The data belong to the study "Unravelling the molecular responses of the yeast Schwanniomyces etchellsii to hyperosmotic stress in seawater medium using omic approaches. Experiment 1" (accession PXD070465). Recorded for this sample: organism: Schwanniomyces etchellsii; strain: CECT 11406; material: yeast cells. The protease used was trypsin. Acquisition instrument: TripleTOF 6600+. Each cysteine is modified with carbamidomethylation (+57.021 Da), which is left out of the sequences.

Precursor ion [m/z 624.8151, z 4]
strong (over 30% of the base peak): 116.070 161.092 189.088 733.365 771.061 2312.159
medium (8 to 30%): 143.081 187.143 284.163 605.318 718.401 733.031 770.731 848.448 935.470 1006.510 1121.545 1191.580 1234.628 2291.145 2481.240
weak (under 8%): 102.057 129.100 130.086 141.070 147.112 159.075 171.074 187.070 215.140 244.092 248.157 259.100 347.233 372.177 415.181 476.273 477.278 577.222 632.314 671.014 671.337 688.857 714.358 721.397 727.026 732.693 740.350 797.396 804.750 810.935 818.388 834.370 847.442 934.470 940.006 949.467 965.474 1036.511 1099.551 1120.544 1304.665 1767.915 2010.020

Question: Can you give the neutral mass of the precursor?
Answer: By the relation M = (m/z − 1.00728) × 4, M is 2495.231 Da.

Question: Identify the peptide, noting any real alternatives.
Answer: STLGEDQFKEKLDASEIEEVTK, probability 0.99

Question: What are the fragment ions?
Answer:
116.070  y2-NH3^2+
130.086  y1-NH3
147.112  y1
161.092  a2
171.074  b2-H2O
189.088  b2
248.157  y2
284.163  b3-H2O
347.233  y3
372.177  internal EIE
415.181  internal LGED
476.273  y4
605.318  y5
632.314  b11^2+
688.857  b12^2+
718.401  y6
847.442  y7
934.470  y8
1120.544  y10
2291.145  y20-NH3

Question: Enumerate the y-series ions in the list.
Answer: y1, y2, y3, y4, y5, y6, y7, y8 and y10.

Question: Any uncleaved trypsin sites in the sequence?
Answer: 2: after K9 and K11.

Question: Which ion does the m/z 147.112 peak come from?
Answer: The peak at m/z 147.112 is y1: the last residue (K), charge 1+.